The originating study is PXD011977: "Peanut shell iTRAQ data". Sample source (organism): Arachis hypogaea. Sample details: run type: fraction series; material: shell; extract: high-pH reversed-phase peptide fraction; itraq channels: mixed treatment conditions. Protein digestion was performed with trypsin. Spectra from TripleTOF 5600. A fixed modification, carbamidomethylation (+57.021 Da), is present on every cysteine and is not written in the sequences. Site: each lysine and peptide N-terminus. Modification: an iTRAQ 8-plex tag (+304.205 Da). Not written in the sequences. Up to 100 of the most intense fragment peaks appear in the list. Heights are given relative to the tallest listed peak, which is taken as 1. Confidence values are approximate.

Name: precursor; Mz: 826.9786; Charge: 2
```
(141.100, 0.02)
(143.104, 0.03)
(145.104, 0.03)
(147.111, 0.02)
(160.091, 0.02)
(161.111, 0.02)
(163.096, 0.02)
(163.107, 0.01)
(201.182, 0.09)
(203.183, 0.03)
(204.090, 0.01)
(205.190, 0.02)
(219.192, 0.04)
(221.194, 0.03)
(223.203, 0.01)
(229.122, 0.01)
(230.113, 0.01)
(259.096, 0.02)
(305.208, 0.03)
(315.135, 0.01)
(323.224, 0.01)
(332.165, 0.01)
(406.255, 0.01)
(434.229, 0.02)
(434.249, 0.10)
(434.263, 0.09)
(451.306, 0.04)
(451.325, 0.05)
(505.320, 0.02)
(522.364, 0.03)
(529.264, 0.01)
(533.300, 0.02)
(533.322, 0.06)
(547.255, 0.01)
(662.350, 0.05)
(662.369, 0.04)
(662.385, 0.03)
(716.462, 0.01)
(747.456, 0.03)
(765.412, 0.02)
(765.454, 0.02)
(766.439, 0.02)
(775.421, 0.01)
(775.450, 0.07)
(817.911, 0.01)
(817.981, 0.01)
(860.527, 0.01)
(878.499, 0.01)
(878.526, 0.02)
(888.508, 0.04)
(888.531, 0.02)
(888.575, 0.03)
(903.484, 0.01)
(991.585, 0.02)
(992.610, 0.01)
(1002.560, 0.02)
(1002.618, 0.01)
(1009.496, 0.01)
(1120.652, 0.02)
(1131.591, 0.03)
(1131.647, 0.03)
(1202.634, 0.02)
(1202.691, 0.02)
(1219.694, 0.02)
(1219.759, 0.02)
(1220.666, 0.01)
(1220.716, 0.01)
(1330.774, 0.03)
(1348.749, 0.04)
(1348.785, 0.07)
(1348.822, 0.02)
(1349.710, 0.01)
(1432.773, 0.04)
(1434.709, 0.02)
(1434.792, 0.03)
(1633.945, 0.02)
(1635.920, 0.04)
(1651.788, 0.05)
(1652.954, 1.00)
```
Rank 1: EVELLNEAK
Estimated confidence: 0.99
Chemical formula: C59[13C]14H125N17[15N]2O23 | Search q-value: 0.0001 | Observed mass: 1651.943 Da | Residues the ladder does not order: none
Peak identities: 434.249 b1, 775.450 b4, 533.322 b2, 451.325 y1, 662.369 b3, 747.456 a4, 522.364 y2, 1202.634 b8, 1002.560 b6, 505.320 a2, 1120.652 y7, 765.454 y4, 878.526 y5, 1202.691 y8-NH3, 888.531 b5, 406.255 a1, 817.981 precursor-H2O++, 860.527 y5-H2O